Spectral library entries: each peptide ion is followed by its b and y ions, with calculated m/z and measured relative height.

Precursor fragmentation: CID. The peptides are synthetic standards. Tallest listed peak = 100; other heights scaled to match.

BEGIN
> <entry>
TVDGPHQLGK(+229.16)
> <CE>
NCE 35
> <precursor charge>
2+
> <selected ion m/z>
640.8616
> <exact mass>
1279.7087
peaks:
1080.600 : 5 "y8"
965.573 : 4 "y7"
908.552 : 5 "y6"
905.448 : 7 "b9"
848.426 : 37 "b8"
811.499 : 9 "y5"
735.342 : 32 "b7"
674.440 : 50 "y4"
607.283 : 18 "b6"
590.338 : 15 "y9^2"
546.381 : 90 "y3"
540.804 : 81 "y8^2"
483.290 : 89 "y7^2"
470.225 : 2 "b5"
454.779 : 15 "y6^2"
453.227 : 1 "b9^2"
433.297 : 100 "y2"
424.717 : 4 "b8^2"
406.253 : 62 "y5^2"
376.276 : 20 "y1"
373.172 : 1 "b4"
316.150 : 2 "b3"
201.123 : 1 "b2"
END

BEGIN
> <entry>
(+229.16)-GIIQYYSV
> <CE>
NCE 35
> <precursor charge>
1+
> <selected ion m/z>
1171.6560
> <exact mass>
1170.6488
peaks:
1054.577 : 57 "b7"
967.545 : 100 "b6"
804.482 : 86 "b5"
641.418 : 67 "b4"
513.360 : 27 "b3"
400.276 : 16 "b2"
END

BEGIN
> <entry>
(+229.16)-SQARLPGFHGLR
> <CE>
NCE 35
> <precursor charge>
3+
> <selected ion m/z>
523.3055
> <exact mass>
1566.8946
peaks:
1086.626 : 2 "b8"
896.510 : 11 "y8"
785.483 : 5 "b5"
783.426 : 46 "y7"
697.399 : 100 "b11^2"
686.373 : 13 "y6"
672.399 : 3 "b4"
640.857 : 86 "b10^2"
629.352 : 11 "y5"
626.357 : 9 "y11^2"
612.346 : 43 "b9^2"
562.328 : 7 "y10^2"
543.817 : 30 "b8^2"
526.809 : 2 "y9^2"
516.298 : 17 "b3"
482.283 : 14 "y4"
470.282 : 7 "b7^2"
448.759 : 6 "y8^2"
445.261 : 15 "b2"
441.772 : 5 "b6^2"
393.245 : 12 "b5^2"
392.217 : 34 "y7^2"
345.224 : 9 "y3"
343.690 : 6 "y6^2"
336.703 : 58 "b4^2"
317.202 : 5 "b1"
315.180 : 5 "y5^2"
288.203 : 6 "y2"
241.645 : 4 "y4^2"
175.119 : 25 "y1"
END

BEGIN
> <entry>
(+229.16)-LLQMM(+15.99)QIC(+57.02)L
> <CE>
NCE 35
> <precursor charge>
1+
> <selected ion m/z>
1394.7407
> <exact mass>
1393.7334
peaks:
1263.646 : 46 "b8"
1103.615 : 100 "b7"
1052.494 : 4 "y8"
990.531 : 50 "b6"
939.410 : 2 "y7"
862.473 : 12 "b5"
715.437 : 27 "b4"
680.311 : 2 "y5"
584.397 : 22 "b3"
456.338 : 6 "b2"
END

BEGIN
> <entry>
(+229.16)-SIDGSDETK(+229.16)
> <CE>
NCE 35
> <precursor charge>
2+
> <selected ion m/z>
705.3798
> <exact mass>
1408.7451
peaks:
1093.557 : 8 "y8"
1034.484 : 3 "b8"
980.473 : 15 "y7"
933.436 : 13 "b7"
865.446 : 99 "y6"
808.425 : 4 "y5"
804.394 : 54 "b6"
721.393 : 6 "y4"
689.367 : 5 "b5"
606.366 : 45 "y3"
602.335 : 4 "b4"
545.313 : 100 "b3"
477.323 : 18 "y2"
433.227 : 1 "y6^2"
430.286 : 6 "b2"
376.276 : 12 "y1"
317.202 : 8 "b1"
END

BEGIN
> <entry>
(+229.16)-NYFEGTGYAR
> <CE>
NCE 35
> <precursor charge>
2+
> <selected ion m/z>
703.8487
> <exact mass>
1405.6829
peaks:
1232.578 : 30 "b9"
1161.541 : 59 "b8"
1063.484 : 38 "y9"
998.478 : 40 "b7"
941.457 : 21 "b6"
900.421 : 44 "y8"
840.409 : 14 "b5"
783.387 : 81 "b4"
753.353 : 24 "y7"
654.345 : 32 "b3"
624.310 : 100 "y6"
567.289 : 6 "y5"
532.246 : 2 "y9^2"
507.276 : 32 "b2"
466.241 : 6 "y4"
409.219 : 2 "y3"
377.180 : 2 "y7^2"
344.213 : 32 "b1"
246.156 : 38 "y2"
END